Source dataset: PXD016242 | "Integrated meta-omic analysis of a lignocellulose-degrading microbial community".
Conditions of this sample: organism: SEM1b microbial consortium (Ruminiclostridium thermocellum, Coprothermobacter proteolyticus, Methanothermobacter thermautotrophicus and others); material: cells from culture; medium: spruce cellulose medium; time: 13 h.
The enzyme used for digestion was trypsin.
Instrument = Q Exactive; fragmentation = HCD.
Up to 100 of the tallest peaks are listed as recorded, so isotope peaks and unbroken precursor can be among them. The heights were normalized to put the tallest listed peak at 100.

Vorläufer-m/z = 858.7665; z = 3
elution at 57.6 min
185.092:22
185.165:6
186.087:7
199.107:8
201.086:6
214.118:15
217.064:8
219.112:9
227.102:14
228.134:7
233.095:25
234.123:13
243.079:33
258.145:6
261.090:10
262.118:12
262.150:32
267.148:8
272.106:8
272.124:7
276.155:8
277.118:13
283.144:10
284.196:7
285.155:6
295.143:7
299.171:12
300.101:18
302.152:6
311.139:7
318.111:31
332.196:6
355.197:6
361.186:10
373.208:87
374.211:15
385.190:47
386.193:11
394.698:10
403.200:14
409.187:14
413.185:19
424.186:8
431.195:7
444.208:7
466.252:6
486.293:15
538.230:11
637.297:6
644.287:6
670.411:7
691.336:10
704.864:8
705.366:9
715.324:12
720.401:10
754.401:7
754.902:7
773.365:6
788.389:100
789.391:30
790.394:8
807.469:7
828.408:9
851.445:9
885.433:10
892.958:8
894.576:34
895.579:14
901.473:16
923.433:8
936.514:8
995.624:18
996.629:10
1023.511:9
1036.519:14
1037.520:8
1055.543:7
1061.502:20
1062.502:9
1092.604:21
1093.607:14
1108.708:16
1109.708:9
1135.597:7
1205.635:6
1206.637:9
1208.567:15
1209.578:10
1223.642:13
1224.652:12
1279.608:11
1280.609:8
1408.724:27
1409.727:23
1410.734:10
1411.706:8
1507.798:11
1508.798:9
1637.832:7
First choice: EMGIVNFFEVGQMGVEHALLPEK (99%)
Theoretical neutral mass: 2573.2658 Da | Precursor mass error: +4.6 ppm | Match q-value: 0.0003 | Species: Acetivibrio thermocellus | Order not shown by the fragments: E1-M2, V5-E9, G11-Q12, G14-V15, A18-L19, E22-K23
Assignments:
* 233.095 = a2
* 243.079 = b2-18
* 258.145 = y2-18
* 261.090 = b2
* 276.155 = y2
* 285.155 = int(VGQ)
* 300.101 = b3-18
* 302.152 = int(MGI)
* 318.111 = b3
* 355.197 = y3-18
* 361.186 = int(VNF)
* 373.208 = y3
* 374.211 = y3 isotope
* 403.200 = a4
* 409.187 = int(NFF)
* 413.185 = b4-18
* 424.186 = int(FFE)
* 431.195 = b4
* 486.293 = y4
* 538.230 = int(NFFE)
* 670.411 = y6
* 704.864 = y13^2
* 705.366 = y13^2 isotope
* 754.401 = y14^2
* 754.902 = y14^2 isotope
* 773.365 = b7-18
* 807.469 = y7
* 936.514 = y8
* 1092.604 = y10
* 1093.607 = y10 isotope
* 1205.635 = y11-18
* 1206.637 = y11-18 isotope
* 1223.642 = y11
* 1224.652 = y11 isotope
* 1408.724 = y13
* 1409.727 = y13 isotope
* 1410.734 = y13 2nd isotope
* 1507.798 = y14
* 1508.798 = y14 isotope